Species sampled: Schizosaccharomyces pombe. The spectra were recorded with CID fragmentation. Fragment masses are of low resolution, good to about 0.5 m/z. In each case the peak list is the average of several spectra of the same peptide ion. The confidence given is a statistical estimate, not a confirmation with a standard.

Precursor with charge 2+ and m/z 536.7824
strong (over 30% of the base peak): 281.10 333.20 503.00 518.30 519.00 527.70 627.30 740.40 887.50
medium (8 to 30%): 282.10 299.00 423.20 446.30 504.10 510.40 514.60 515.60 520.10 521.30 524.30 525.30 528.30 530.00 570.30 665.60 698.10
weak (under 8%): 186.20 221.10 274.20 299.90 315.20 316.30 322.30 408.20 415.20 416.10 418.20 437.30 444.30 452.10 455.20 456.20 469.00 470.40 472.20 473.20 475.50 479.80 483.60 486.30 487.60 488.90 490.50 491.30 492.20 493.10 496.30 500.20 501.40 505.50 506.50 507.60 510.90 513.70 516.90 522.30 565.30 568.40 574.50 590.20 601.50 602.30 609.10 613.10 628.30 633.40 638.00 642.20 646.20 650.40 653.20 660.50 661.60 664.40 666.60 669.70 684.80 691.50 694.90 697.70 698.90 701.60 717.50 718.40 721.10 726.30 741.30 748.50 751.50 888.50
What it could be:
#1 NAFIGFTFR	0.99
PTMs: none | Monoisotopic mass: 1071.5502 Da | Share of listed intensity explained: 32% | Source protein: Serine/threonine-protein kinase sid2 (sid2, Q09898) | Protein positions: 572-580 | Organism: Schizosaccharomyces pombe | Order taken from the database: N1-A2, T7-R9
What each peak is:
423.20 y3
570.30 y4
627.30 y5
740.40 y6
887.50 y7
333.20 b3
446.30 b4
650.40 b6
315.20 b3-18
527.70 prec-18^2+
628.30 y5 M+1
741.30 y6 M+1
888.50 y7 M+1